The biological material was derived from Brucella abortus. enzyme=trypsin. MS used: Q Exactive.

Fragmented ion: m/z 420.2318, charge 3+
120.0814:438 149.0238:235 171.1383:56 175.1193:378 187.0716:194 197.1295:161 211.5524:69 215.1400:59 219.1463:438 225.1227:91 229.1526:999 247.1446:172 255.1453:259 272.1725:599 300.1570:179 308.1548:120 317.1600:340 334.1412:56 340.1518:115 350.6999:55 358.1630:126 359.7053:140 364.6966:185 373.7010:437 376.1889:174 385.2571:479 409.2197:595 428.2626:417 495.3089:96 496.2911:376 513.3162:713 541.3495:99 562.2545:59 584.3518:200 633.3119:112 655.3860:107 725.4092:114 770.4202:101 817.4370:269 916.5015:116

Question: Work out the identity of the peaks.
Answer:
m/z 175.1193: y1 +R
m/z 272.1725: y2 +P
m/z 385.2571: y3 +L
m/z 513.3162: y4 +Q
m/z 584.3518: y5 +A
m/z 655.3860: y6 +A
m/z 770.4202: y7 +D
m/z 247.1446: b2 +FV
m/z 376.1889: b3 +E
m/z 255.1453: y2-NH3
m/z 495.3089: y4-H2O
m/z 496.2911: y4-NH3
m/z 187.0716: int. DA
m/z 300.1570: int. LDA
m/z 340.1518: int. ELD-H2O
m/z 358.1630: int. ELD
m/z 120.0814: immonium F

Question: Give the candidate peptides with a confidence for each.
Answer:
* FVELDAAQLPR | firm, 99%

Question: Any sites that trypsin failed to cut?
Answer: Zero missed sites.